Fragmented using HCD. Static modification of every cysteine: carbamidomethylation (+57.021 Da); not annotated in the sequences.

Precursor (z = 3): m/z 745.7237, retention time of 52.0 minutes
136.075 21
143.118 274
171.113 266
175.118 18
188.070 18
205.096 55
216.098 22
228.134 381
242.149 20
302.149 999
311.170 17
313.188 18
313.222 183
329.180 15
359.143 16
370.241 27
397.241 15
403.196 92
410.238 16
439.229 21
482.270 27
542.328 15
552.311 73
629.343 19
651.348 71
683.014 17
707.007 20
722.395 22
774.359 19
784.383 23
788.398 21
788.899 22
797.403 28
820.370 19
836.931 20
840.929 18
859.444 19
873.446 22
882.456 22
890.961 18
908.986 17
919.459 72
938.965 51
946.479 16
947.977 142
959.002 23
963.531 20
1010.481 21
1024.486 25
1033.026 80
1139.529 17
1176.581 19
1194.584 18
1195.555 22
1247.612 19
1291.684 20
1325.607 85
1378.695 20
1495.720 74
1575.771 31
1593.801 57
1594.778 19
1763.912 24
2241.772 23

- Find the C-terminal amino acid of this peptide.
  Tryptophan (W)

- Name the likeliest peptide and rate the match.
  VAGLGGTLAGLSVEHVHSFTPW
Conf.: near certain
Lower-ranked matches: none close

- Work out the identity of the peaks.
  y2 = 302.149 | b3 = 228.134 | a2 = 143.118 | b2 = 171.113 | y18^2 = 947.977 | y3 = 403.196 | y11 = 1325.607 | y20^2 = 1033.026 | y13 = 1495.720 | y17^2 = 919.459 | y1 = 205.096 | y18-H2O^2 = 938.965 | GGT internal = 216.098 | b16-H2O^2 = 722.395 | y8 = 1010.481 | AGL internal = 242.149 | y6 = 774.359 | y16^2 = 890.961 | y9 = 1139.529 | LGGT internal = 329.180